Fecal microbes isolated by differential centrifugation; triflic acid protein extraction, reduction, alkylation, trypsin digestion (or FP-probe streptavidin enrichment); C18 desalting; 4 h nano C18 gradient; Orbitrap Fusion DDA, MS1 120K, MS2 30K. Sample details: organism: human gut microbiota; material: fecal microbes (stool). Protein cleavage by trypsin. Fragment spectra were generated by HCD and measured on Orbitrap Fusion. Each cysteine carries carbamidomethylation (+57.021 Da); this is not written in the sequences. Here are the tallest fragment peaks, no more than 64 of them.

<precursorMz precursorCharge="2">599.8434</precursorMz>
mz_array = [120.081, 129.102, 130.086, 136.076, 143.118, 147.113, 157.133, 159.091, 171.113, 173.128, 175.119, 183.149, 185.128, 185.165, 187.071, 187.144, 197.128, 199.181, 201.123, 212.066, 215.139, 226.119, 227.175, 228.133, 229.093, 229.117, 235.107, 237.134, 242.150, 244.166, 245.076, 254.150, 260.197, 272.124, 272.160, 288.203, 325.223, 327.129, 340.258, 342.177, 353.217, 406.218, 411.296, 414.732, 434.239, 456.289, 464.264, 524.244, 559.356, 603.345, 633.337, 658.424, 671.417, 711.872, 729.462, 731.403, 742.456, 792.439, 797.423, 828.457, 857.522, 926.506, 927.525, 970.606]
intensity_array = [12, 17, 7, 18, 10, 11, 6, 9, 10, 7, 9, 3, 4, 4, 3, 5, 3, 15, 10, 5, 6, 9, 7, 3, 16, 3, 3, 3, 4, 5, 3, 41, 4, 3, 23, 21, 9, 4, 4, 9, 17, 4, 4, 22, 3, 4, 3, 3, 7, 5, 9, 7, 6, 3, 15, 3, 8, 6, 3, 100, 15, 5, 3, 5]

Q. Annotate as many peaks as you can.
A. {"y7": 828.457, "b3-18": 254.150, "b3": 272.160, "y7^2": 414.732, "y2": 288.203, "b4-18": 353.217, "int(TV)": 201.123, "a2": 143.118, "b2": 171.113, "y1": 175.119, "int(PQ)": 226.119, "int(TV-28)": 173.128, "int(LT)": 215.139, "int(LT-28)": 187.144, "y5": 603.345, "a3": 244.166, "y7-17^2": 406.218, "int(QI)": 242.150, "int(VP)": 197.128, "y8": 927.525, "y6": 731.403, "y8^2": 464.264, "int(DL)": 229.117}

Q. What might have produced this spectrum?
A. GLTVPQISDLR
Probability: 99%

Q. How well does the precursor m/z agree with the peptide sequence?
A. The computed m/z is 599.8431; the error is therefore +0.4 ppm.

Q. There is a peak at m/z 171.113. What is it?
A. m/z 171.113 is assigned as b2, that is, the first 2 residues (GL), charge 1+.

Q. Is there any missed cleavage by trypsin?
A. No site was missed.